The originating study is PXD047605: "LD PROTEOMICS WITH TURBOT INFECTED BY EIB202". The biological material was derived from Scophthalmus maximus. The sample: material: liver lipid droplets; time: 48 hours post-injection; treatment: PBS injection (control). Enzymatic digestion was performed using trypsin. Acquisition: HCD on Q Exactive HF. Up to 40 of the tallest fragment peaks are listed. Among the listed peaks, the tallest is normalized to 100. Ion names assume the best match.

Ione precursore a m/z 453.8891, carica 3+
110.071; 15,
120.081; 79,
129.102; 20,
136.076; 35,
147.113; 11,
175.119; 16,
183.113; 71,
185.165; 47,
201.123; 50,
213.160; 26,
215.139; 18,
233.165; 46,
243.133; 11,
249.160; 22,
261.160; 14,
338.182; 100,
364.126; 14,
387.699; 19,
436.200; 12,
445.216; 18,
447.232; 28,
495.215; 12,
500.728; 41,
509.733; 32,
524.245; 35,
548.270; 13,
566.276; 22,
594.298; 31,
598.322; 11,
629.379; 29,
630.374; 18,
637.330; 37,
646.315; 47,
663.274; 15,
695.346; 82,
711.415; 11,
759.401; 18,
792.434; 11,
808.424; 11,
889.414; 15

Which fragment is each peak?
175.119 y1 +R, 338.182 y2 +Y, 524.245 y4 +AD, 637.330 y5 +I, 387.699 y6 2+ +H, 889.414 y7 +N[Deamidated], 445.216 y7 2+, 509.733 y8 2+ +E, 566.276 y9 2+ +L, 500.728 y8-H2O 2+, 201.123 a2, 110.071 Imm-H, 136.076 Imm-Y

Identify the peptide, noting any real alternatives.
EVLEN[Deamidated]HIADYR
Confidence: 99%